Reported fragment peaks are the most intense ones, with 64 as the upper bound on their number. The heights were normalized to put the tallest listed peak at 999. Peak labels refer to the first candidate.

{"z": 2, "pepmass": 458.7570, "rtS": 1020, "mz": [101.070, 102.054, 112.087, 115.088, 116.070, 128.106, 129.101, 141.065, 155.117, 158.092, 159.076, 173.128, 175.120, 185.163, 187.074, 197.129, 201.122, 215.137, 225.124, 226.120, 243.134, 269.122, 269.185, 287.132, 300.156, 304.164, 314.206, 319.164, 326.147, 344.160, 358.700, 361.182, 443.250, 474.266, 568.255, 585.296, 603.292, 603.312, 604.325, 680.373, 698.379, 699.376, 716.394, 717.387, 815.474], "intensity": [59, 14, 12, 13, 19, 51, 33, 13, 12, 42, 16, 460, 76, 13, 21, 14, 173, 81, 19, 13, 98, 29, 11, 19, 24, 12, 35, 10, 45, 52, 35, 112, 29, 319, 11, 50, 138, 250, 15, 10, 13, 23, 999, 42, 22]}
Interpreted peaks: 716.394 is y6; 173.128 is a2; 474.266 is y4; 603.312 is y5; 201.122 is b2; 361.182 is y3; 243.134 is int. LE; 175.120 is y1; 344.160 is y3-NH3; 585.296 is y5-H2O; 158.092 is y1-NH3; 358.700 is y6²⁺; 314.206 is b3; 443.250 is b4; 300.156 is int. ELG; 699.376 is y6-NH3; 815.474 is y7; 287.132 is y2-NH3; 225.124 is int. LE-H2O; 102.054 is Imm-E; 698.379 is y6-H2O; 112.087 is Imm-R-NH3; 304.164 is y2
Putative peptide: TVLELGER (secure)
Modifications: none
Monoisotopic mass: 915.5025 Da
Matched intensity: 81%
Bond coverage: 7 of 7
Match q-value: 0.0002
Order not shown by the fragments: none

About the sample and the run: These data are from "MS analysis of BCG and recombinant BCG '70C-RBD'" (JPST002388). Conditions of this sample: organism: Mycobacterium bovis BCG; medium: Sauton medium; extract: SDS-PAGE gel band, in-gel trypsin digest. Proteolysis: trypsin. Instrument | TripleTOF 5600.